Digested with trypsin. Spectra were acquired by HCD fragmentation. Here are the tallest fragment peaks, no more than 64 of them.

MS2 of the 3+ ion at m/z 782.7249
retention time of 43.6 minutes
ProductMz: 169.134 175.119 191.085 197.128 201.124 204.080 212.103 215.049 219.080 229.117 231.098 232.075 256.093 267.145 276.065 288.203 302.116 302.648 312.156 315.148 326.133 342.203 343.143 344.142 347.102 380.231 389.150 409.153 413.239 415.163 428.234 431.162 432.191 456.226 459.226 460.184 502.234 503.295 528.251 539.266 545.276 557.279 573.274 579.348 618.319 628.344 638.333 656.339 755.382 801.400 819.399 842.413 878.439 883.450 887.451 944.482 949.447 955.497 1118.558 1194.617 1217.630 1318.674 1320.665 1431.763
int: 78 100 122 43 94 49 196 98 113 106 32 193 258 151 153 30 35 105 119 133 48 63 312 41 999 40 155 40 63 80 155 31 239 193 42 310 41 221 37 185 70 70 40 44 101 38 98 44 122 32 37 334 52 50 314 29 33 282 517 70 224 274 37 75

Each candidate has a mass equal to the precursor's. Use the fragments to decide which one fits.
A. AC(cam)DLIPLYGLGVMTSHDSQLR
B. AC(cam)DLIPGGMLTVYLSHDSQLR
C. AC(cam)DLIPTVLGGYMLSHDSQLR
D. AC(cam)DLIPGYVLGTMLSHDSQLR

Select B (AC(cam)DLIPGGMLTVYLSHDSQLR). The b and y ions that match come to 11 for A, 16 for B, 12 for C and 12 for D.

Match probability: 99%
Ions assigned: [(175.12, "y1"), (288.20, "y2"), (503.30, "y4"), (618.32, "y5"), (755.38, "y6"), (842.41, "y7"), (955.50, "y8"), (1118.56, "y9"), (1217.63, "y10"), (1318.67, "y11"), (1431.76, "y12"), (887.45, "y16^2+"), (232.08, "b2"), (347.10, "b3"), (460.18, "b4"), (573.27, "b5"), (878.44, "y16-H2O^2+"), (204.08, "a2"), (432.19, "a4"), (545.28, "a5"), (201.12, "TV internal"), (212.10, "PGG internal"), (229.12, "DL internal"), (276.07, "C(cam)D internal"), (342.20, "DLI internal"), (343.14, "PGGM internal"), (389.15, "C(cam)DL internal"), (456.23, "PGGML internal"), (502.23, "C(cam)DLI internal"), (557.28, "PGGMLT internal")]